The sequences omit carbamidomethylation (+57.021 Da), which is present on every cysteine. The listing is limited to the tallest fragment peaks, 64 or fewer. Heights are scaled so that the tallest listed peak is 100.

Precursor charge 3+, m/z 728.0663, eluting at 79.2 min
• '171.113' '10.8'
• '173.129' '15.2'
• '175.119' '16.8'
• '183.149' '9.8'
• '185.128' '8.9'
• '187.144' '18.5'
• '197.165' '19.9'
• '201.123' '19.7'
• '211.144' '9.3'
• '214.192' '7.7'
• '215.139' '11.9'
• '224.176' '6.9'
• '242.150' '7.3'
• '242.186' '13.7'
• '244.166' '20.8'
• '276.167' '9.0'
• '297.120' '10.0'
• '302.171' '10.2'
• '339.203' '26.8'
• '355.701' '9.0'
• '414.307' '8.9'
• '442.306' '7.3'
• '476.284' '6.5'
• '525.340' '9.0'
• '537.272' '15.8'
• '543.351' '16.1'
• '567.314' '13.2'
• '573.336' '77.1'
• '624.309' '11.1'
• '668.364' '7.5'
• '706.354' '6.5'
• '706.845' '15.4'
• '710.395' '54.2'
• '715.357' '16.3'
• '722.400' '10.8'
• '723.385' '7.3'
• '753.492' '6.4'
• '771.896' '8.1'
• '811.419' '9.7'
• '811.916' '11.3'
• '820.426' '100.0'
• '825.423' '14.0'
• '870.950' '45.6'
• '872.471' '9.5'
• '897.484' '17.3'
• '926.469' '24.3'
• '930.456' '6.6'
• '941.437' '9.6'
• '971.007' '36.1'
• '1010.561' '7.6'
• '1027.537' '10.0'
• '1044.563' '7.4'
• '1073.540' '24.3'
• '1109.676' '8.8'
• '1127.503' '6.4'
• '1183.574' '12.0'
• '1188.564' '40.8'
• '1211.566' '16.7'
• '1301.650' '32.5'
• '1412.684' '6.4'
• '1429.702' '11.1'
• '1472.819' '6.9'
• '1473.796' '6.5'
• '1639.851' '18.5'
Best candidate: KISITPLQLDFTDHPTVTR (0.99)
Calculated monoisotopic mass: 2181.1794 Da
Error: -1.1 ppm
Explained intensity: 79%
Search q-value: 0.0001
Protein: 5'-nucleotidase SurE (surE, A0A3G8M6Y2)
Observed mass: 2181.177 Da
Labelled peaks:
• '171.113' '10.8' [n/a]
• '173.129' '15.2' [int IS-CO]
• '175.119' '16.8' [y1]
• '183.149' '9.8' [int PL-CO]
• '185.128' '8.9' [n/a]
• '187.144' '18.5' [int IT-CO]
• '197.165' '19.9' [n/a]
• '201.123' '19.7' [int IS]
• '211.144' '9.3' [int PL]
• '214.192' '7.7' [a2]
• '215.139' '11.9' [int IT]
• '224.176' '6.9' [b2-H2O]
• '242.150' '7.3' [int LQ]
• '242.186' '13.7' [b2]
• '244.166' '20.8' [n/a]
• '276.167' '9.0' [y2]
• '297.120' '10.0' [n/a]
• '302.171' '10.2' [int SIT]
• '339.203' '26.8' [int PLQ]
• '355.701' '9.0' [y6^2]
• '414.307' '8.9' [a4]
• '442.306' '7.3' [b4]
• '476.284' '6.5' [y4]
• '525.340' '9.0' [b5-H2O]
• '537.272' '15.8' [y9^2]
• '543.351' '16.1' [b5]
• '567.314' '13.2' [int PLQLD]
• '573.336' '77.1' [y5]
• '624.309' '11.1' [n/a]
• '668.364' '7.5' [n/a]
• '706.354' '6.5' [y12-H2O^2]
• '706.845' '15.4' [y12-NH3^2]
• '710.395' '54.2' [y6]
• '715.357' '16.3' [y12^2]
• '722.400' '10.8' [p-NH3^3]
• '723.385' '7.3' [n/a]
• '753.492' '6.4' [b7]
• '771.896' '8.1' [y13^2]
• '811.419' '9.7' [y14-H2O^2]
• '811.916' '11.3' [y14-NH3^2]
• '820.426' '100.0' [y14^2]
• '825.423' '14.0' [y7]
• '870.950' '45.6' [y15^2]
• '872.471' '9.5' [n/a]
• '897.484' '17.3' [n/a]
• '926.469' '24.3' [y8]
• '930.456' '6.6' [n/a]
• '941.437' '9.6' [n/a]
• '971.007' '36.1' [y17^2]
• '1010.561' '7.6' [n/a]
• '1027.537' '10.0' [n/a]
• '1044.563' '7.4' [n/a]
• '1073.540' '24.3' [y9]
• '1109.676' '8.8' [n/a]
• '1127.503' '6.4' [n/a]
• '1183.574' '12.0' [n/a]
• '1188.564' '40.8' [y10]
• '1211.566' '16.7' [n/a]
• '1301.650' '32.5' [y11]
• '1412.684' '6.4' [y12-NH3]
• '1429.702' '11.1' [y12]
• '1472.819' '6.9' [n/a]
• '1473.796' '6.5' [n/a]
• '1639.851' '18.5' [y14]

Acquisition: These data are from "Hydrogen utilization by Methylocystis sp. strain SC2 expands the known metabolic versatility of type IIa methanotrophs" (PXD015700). The origin of the sample is Methylocystis hydrogenophila. Peptides were generated by digestion with trypsin. The peptides were measured on Q Exactive.